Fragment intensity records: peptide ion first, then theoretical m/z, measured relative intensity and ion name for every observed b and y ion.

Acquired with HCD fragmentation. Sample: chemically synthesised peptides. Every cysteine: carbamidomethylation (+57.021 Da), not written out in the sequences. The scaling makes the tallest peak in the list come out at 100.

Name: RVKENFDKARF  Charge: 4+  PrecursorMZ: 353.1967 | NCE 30
166.086 72 (y1)
256.177 50 (b2)
257.161 9 (b4^2)
261.163 7 (y4^2)
314.182 9 (b5^2)
318.677 9 (y5^2)
322.187 25 (y2)
384.272 18 (b3)
387.716 4 (b6^2)
392.211 15 (y6^2)
393.224 100 (y3)
445.230 15 (b7^2)
449.233 13 (y7^2)
513.754 4 (y8^2)
521.319 25 (y4)
627.357 7 (b5)
636.346 25 (y5)
783.415 4 (y6)

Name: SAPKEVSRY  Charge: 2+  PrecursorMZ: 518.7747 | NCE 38
159.076 10 (b2)
182.081 4 (y1)
338.182 2 (y2)
391.214 20 (y6^2)
425.214 8 (y3)
439.740 68 (y7^2)
475.259 5 (y8^2)
513.267 2 (b5)
524.283 28 (y4)
653.325 100 (y5)
781.420 51 (y6)
878.473 41 (y7)

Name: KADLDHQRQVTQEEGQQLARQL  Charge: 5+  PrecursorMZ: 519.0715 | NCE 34
132.102 13 (y1)
200.139 2 (b2)
260.160 2 (y2)
300.695 2 (y5^2)
315.166 3 (b3)
340.672 1 (b6^2)
397.879 1 (b10^3)
404.701 2 (b7^2)
416.262 15 (y3)
428.250 2 (b4)
431.562 7 (b11^3)
474.248 14 (b12^3)
482.752 4 (b8^2)
487.299 100 (y4)
517.262 23 (b13^3)
543.277 6 (b5)
546.781 7 (b9^2)
560.276 19 (b14^3)
579.283 11 (b15^3)
596.315 17 (b10^2)
600.383 48 (y5)
621.970 5 (b16^3)
646.839 18 (b11^2)
680.336 2 (b6)
702.351 10 (b18^3)
710.868 28 (b12^2)
728.441 17 (y6)
775.390 32 (b13^2)
839.911 16 (b14^2)
868.422 15 (b15^2)
932.451 5 (b16^2)
964.496 1 (b8)

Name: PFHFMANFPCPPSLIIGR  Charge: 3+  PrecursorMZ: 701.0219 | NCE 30
175.119 5 (y1)
232.140 3 (y2)
245.128 3 (b2)
345.224 5 (y3)
366.170 2 (b6^2)
378.242 11 (y7^2)
382.187 7 (b3)
423.192 7 (b7^2)
426.769 63 (y8^2)
458.309 3 (y4)
496.726 5 (b8^2)
506.784 1 (y9^2)
529.256 6 (b4)
545.252 2 (b9^2)
555.310 5 (y10^2)
571.393 3 (y5)
658.425 8 (y6)
660.296 6 (b5)
731.333 10 (b6)
755.477 34 (y7)
845.376 28 (b7)
852.530 100 (y8)
992.445 33 (b8)
1012.561 14 (y9)
1109.614 19 (y10)
1249.528 4 (b10)

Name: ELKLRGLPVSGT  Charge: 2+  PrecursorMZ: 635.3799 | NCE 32
120.066 29 (y1)
177.087 23 (y2)
243.134 8 (b2)
264.119 15 (y3)
363.187 3 (y4)
371.229 1 (b3)
405.763 7 (b7^2)
454.290 18 (b8^2)
460.240 73 (y5)
484.313 4 (b4)
503.824 25 (b9^2)
514.317 18 (y10^2)
547.340 20 (b10^2)
570.859 10 (y11^2)
573.324 1 (y6)
575.851 16 (b11^2)
640.414 10 (b5)
697.436 5 (b6)
786.447 12 (y8)
810.520 100 (b7)
899.531 29 (y9)
907.572 3 (b8)
1006.641 74 (b9)
1027.626 22 (y10)
1093.673 14 (b10)
1150.694 10 (b11)

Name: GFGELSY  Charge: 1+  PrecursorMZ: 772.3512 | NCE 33
182.081 28 (y1)
205.097 70 (b2)
262.119 100 (b3)
269.113 69 (y2)
382.197 19 (y3)
391.161 87 (b4)
504.245 21 (b5)
591.277 10 (b6)

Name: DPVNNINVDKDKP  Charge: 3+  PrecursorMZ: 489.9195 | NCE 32
116.071 100 (y1)
213.087 57 (b2)
244.166 14 (y2)
301.661 6 (y5^2)
312.155 21 (b3)
351.195 8 (y6^2)
408.217 11 (y7^2)
426.198 12 (b4)
464.759 12 (y8^2)
521.780 16 (y9^2)
540.241 32 (b5)
555.283 9 (b10^2)
578.801 32 (y10^2)
602.314 29 (y5)
628.336 24 (y11^2)
653.325 12 (b6)
676.844 2 (b12^2)
701.383 21 (y6)
767.368 3 (b7)
815.426 31 (y7)
928.510 10 (y8)
1042.553 7 (y9)

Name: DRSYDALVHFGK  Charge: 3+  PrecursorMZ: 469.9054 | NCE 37
147.113 10 (y1)
204.134 17 (y2)
244.634 16 (y4^2)
272.135 9 (b2)
294.169 4 (y5^2)
319.132 3 (b5^2)
350.711 1 (y6^2)
351.203 50 (y3)
359.167 11 (b3)
488.262 33 (y4)
522.231 23 (b4)
529.257 2 (b9^2)
587.330 17 (y5)
637.258 100 (b5)
700.414 4 (y6)
708.295 47 (b6)
771.451 1 (y7)
821.379 18 (b7)
920.447 8 (b8)

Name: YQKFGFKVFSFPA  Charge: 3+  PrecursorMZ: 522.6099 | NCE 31
187.108 100 (y2)
292.129 23 (b2)
334.176 2 (y3)
420.224 2 (b3)
567.293 6 (b4)
573.311 3 (b9^2)
616.827 5 (b10^2)
690.361 8 (b11^2)
771.382 3 (b6)
899.477 2 (b7)
942.508 2 (y8)
998.546 2 (b8)
1145.614 2 (b9)
1232.646 1 (b10)

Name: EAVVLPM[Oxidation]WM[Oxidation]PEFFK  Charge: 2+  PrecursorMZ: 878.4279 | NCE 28
147.113 2 (y1)
201.087 18 (b2)
294.181 4 (y2)
300.155 52 (b3)
399.224 48 (b4)
441.250 3 (y3)
512.308 17 (b5)
622.778 61 (y9^2)
667.345 20 (y5)
679.320 18 (y10^2)
814.380 4 (y6)
1000.460 6 (y7)
1089.511 2 (b9)
1147.495 3 (y8)
1244.548 100 (y9)
1357.632 18 (y10)
1456.700 6 (y11)

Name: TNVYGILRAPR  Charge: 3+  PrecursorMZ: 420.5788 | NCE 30
175.119 3 (y1)
216.098 32 (b2)
250.159 2 (y4^2)
272.172 3 (y2)
306.701 3 (y5^2)
315.166 3 (b3)
343.209 3 (y3)
363.243 4 (y6^2)
391.753 81 (y7^2)
473.285 100 (y8^2)
522.819 95 (y9^2)
579.841 36 (y10^2)
782.500 2 (y7)

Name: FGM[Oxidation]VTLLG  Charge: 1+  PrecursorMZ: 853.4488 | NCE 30
189.123 8 (y2)
205.097 10 (b2)
352.133 100 (b3)
451.201 15 (b4)
552.249 22 (b5)
665.333 28 (b6)
778.417 8 (b7)